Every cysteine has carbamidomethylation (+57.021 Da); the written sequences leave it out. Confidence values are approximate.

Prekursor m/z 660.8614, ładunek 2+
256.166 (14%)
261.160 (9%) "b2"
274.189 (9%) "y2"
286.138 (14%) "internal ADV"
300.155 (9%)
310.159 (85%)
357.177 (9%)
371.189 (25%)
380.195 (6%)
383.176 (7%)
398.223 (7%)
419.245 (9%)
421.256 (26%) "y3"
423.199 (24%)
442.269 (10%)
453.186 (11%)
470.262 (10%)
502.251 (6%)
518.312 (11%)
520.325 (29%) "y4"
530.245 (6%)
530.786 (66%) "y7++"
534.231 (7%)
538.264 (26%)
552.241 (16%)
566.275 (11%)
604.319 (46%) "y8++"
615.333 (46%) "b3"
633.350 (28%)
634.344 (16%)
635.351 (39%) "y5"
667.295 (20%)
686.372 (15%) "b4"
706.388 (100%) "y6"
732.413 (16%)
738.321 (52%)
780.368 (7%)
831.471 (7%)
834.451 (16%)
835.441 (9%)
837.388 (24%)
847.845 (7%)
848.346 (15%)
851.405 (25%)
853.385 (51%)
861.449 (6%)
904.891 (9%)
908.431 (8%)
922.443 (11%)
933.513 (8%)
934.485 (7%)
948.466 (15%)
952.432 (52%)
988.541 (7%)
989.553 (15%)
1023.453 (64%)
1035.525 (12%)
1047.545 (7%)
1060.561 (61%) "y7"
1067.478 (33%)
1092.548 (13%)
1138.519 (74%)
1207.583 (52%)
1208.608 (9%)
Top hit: LFK(+226.08)ADVFVR
Probability correct: 90%
PTMs: biotinylation on K3
Calculated monoisotopic mass: 1319.7060 Da
Share of listed intensity explained: 31%
Bond coverage: 7 of 8
Protein match: 1-acyl-sn-glycerol-3-phosphate acyltransferase (HNV28_33695, A0A7Y4IQ40)
Location: 177-185
Measured neutral mass: 1319.708 Da
Stretches of unproven order: V8-R9

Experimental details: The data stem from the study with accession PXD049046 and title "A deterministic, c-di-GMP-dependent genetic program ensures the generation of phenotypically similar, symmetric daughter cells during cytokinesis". The sample was sourced from Myxococcus xanthus. Digestion was done with trypsin. Fragmentation: HCD; instrument: Orbitrap Exploris 480.